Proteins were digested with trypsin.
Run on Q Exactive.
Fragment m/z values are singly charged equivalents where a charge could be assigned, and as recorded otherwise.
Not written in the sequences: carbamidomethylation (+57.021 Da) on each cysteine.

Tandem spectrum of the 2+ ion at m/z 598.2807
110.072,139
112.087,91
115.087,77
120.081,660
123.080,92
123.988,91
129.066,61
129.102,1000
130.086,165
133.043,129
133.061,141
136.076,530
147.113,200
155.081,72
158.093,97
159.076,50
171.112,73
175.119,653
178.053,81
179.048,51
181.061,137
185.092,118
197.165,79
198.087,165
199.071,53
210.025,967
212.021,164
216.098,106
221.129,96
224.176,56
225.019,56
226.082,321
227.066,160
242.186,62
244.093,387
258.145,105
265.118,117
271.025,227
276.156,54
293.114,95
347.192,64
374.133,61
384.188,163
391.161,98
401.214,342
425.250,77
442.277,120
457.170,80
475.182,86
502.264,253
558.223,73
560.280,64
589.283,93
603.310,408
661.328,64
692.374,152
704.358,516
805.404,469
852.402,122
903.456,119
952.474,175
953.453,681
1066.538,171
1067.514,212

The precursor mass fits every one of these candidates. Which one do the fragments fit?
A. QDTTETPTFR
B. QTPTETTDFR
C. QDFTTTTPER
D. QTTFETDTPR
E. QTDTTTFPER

C fits best. The counts of b and y ions that match are 4 for A, 2 for B, 9 for C, 3 for D and 3 for E.

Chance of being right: 99%
Annotation: {"112.087": "imm. R-NH3", "120.081": "imm. F", "158.093": "y1-NH3", "175.119": "y1", "216.098": "a2", "226.082": "b2-H2O", "227.066": "b2-NH3", "244.093": "b2", "374.133": "b3-NH3", "384.188": "y3-NH3", "391.161": "b3", "401.214": "y3", "475.182": "b4-NH3", "502.264": "y4", "589.283": "precursor-H2O^2", "603.310": "y5", "704.358": "y6", "805.404": "y7", "952.474": "y8"}